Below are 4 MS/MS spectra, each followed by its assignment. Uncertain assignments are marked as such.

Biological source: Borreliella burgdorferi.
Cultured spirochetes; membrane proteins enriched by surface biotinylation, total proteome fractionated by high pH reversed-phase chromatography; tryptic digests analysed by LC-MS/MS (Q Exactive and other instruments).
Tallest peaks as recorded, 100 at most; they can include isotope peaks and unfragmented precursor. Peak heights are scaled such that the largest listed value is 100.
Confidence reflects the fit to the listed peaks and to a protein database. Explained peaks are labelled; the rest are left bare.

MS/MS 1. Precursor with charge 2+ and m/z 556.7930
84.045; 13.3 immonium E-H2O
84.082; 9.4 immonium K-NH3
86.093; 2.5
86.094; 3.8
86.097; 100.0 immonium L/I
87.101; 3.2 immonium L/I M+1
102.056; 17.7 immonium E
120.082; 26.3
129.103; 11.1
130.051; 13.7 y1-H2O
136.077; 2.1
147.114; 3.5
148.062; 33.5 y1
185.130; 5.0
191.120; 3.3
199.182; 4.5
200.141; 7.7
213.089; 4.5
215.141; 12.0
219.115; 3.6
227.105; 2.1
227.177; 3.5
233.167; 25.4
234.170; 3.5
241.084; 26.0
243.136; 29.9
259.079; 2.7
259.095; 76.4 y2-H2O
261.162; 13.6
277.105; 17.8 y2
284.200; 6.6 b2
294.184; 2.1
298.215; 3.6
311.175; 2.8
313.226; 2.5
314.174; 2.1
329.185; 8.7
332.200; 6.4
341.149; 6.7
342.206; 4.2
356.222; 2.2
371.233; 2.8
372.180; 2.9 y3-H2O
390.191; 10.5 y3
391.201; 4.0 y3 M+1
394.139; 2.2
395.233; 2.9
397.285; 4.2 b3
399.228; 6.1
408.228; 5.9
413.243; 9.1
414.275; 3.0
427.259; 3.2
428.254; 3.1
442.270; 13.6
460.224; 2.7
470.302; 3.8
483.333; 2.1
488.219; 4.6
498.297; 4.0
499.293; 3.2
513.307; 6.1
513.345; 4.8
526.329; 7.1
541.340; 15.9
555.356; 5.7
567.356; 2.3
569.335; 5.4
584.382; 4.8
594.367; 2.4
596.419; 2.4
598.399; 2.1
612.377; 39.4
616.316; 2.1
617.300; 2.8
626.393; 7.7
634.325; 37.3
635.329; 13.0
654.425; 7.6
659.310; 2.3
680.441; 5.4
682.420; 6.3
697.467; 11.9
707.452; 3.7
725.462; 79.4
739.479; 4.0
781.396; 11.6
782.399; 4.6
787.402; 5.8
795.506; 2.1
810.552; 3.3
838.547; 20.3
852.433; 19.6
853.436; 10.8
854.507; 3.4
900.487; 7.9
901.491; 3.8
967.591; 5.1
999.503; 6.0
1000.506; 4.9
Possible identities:
1. (+42.01)-KILNN(+0.98)PLEE (0.60)
2. (+42.01)-KILN(+0.98)NPLEE (0.40)
Positional isomers that this scan does not fully resolve.
Observed mass: 1111.571 Da

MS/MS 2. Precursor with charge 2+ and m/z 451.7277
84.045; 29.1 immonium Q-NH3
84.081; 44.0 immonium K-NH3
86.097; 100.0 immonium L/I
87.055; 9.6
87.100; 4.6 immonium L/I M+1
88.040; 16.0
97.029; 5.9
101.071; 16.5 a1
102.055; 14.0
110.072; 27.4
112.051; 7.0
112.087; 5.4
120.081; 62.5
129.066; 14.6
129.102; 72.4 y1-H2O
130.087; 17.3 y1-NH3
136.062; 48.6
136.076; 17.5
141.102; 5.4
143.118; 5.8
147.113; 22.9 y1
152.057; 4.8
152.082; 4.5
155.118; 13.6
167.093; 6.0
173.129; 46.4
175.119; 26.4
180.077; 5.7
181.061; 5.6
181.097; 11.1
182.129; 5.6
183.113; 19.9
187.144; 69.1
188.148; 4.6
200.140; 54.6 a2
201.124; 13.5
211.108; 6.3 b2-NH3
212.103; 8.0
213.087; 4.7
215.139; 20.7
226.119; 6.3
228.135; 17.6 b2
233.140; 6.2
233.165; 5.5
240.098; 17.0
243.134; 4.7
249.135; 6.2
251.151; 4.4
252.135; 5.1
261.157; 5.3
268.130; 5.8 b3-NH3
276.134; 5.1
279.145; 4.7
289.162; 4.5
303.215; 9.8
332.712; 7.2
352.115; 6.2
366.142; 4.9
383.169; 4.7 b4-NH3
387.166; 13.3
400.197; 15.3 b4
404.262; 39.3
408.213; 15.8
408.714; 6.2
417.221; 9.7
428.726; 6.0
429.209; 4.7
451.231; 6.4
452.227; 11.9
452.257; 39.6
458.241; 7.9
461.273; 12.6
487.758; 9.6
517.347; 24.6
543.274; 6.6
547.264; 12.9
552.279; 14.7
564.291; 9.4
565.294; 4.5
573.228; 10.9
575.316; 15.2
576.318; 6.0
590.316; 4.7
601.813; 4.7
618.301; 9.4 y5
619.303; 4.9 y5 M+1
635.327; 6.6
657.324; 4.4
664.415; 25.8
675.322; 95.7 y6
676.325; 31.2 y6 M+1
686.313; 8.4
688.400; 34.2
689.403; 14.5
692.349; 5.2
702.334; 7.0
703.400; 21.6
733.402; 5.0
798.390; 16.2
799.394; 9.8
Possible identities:
1. QVGN(+0.98)N(+0.98)LQK (0.50)
2. QVGN(+0.98)NLQ(+0.98)K (0.25)
3. QVGNN(+0.98)LQ(+0.98)K (0.10)
Positional isomers that this scan does not fully resolve.
Observed mass: 901.441 Da

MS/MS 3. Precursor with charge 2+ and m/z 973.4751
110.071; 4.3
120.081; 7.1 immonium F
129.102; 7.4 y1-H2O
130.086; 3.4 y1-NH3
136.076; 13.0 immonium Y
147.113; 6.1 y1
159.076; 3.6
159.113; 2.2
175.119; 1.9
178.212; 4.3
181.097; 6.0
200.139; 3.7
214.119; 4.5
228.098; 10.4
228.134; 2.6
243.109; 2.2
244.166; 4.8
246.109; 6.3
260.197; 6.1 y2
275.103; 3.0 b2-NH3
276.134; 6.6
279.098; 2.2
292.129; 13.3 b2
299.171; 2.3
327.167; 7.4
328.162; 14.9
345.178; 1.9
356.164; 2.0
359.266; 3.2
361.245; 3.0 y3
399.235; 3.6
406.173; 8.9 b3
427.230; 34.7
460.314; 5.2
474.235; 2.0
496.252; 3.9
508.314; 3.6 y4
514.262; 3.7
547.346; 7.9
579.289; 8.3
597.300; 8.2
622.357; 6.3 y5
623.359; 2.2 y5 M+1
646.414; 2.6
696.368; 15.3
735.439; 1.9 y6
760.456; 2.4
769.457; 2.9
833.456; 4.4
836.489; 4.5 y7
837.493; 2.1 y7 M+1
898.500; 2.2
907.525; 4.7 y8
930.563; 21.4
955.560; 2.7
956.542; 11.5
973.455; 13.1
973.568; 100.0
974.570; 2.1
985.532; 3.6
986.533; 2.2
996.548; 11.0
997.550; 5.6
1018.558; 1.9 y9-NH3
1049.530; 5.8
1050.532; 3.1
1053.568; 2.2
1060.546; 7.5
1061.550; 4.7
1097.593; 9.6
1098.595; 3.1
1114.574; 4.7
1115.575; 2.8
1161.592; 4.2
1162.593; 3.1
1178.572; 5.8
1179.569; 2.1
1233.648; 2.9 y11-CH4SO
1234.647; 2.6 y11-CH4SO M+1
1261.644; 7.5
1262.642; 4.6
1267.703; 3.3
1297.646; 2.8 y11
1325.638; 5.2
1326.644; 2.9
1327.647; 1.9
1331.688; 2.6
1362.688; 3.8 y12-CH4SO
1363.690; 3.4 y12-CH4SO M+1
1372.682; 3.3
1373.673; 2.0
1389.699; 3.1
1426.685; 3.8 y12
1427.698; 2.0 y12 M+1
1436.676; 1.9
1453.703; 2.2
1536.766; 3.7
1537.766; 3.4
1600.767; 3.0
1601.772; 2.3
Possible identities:
1. YQNIEDM(+15.99)QATINFTLK with an M+1 precursor (0.99)
Observed mass: 1944.936 Da (M+1 peak)

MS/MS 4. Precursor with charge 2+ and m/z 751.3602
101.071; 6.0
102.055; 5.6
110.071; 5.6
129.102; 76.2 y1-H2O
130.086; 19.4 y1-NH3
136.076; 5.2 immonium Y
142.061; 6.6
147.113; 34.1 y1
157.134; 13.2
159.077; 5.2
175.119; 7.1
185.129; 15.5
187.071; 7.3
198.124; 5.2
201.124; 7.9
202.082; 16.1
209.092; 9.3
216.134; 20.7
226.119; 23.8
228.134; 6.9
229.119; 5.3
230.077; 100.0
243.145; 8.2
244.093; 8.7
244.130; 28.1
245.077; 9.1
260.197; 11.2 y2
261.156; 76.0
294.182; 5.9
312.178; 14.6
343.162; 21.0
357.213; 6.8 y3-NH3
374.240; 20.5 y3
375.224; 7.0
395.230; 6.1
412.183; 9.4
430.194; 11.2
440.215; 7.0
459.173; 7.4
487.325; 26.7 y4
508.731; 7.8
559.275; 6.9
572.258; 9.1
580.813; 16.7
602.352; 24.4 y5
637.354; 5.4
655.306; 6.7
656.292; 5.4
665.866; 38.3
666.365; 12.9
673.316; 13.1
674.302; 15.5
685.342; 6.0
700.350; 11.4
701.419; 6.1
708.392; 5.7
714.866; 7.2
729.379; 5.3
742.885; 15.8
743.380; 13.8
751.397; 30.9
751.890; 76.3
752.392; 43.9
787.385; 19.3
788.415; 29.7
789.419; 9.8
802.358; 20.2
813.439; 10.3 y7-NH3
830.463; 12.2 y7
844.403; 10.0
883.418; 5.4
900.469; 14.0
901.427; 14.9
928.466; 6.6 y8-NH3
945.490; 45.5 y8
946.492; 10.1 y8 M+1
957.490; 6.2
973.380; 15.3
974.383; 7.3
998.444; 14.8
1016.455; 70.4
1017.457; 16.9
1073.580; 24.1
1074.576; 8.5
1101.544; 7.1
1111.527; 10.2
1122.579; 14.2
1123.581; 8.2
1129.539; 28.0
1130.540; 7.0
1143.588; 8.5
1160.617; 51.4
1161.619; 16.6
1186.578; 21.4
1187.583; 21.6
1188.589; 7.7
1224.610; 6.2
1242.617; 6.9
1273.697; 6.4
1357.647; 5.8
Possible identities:
1. VYT(+79.97)LN(+0.98)N(+0.98)IDLNLK (0.70)
2. VY(+79.97)TLN(+0.98)N(+0.98)IDLNLK (0.25)
Positional isomers that this scan does not fully resolve.
Observed mass: 1500.706 Da